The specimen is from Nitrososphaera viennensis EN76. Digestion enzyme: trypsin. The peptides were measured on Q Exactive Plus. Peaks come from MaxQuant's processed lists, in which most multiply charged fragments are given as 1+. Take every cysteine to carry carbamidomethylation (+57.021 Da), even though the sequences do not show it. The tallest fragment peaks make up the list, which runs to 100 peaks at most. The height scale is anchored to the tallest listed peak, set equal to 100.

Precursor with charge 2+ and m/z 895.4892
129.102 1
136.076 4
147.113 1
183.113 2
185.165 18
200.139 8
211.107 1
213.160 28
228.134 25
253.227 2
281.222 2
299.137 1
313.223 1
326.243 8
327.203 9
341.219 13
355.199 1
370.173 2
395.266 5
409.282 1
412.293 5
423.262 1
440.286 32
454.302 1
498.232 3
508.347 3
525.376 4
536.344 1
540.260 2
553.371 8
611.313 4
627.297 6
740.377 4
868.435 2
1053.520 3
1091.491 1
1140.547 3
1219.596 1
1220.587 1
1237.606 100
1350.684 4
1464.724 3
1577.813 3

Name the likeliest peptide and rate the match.
IVLNIPSNAQLSTYEK (prob. 99%)

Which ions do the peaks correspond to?
129.102 = y1-H2O | 136.076 = Imm-Y | 147.113 = y1 | 185.165 = a2 | 200.139 = LN-CO internal | 213.160 = b2 | 228.134 = LN internal | 299.137 = PSN internal | 326.243 = b3 | 327.203 = VLN internal | 341.219 = LNI internal | 370.173 = PSNA internal | 412.293 = a4 | 423.262 = b4-NH3 | 440.286 = b4 | 498.232 = PSNAQ internal | 525.376 = a5 | 536.344 = b5-NH3 | 540.260 = y4 | 553.371 = b5 | 611.313 = PSNAQL internal | 627.297 = y5 | 740.377 = y6 | 868.435 = y7 | 1053.520 = y9 | 1140.547 = y10 | 1219.596 = y11-H2O | 1220.587 = y11-NH3 | 1237.606 = y11 | 1350.684 = y12 | 1464.724 = y13 | 1577.813 = y14

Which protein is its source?
Putative transcriptional regulator (NVIE_001130, A0A060HFZ8), residues 571 to 586.